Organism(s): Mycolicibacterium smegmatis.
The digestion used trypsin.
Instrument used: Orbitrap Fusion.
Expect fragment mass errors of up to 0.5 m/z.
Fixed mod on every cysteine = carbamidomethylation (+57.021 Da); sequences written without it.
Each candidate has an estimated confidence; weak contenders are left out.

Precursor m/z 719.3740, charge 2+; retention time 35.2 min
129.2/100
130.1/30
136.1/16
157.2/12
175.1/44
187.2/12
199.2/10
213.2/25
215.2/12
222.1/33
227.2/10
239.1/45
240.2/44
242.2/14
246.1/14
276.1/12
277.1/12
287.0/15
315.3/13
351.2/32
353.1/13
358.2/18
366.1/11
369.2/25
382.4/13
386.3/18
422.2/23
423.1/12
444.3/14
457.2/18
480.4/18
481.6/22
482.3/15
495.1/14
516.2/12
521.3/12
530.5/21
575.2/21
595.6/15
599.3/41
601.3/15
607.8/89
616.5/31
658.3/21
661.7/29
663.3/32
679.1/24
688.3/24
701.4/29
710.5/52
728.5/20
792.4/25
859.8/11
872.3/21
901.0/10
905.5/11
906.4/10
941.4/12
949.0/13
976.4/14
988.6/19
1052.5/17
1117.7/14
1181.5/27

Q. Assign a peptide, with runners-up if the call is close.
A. QKEFIEAAVAM[Oxidation]GK (secure)

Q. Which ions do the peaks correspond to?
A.
mz,ion
351.2,y3
422.2,y4
521.3,y5
663.3,y7
792.4,y8
905.5,y9
1052.5,y10
1181.5,y11
386.3,b3
129.2,y1-H2O
575.2,y6-NH3
239.1,b2-H2O
369.2,b3-NH3
516.2,b4-NH3
358.2,a3
710.5,precursor-H2O(2+)

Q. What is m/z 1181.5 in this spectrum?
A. m/z 1181.5, ion y11, the last 11 residues (EFIEAAVAMGK), charge 1+.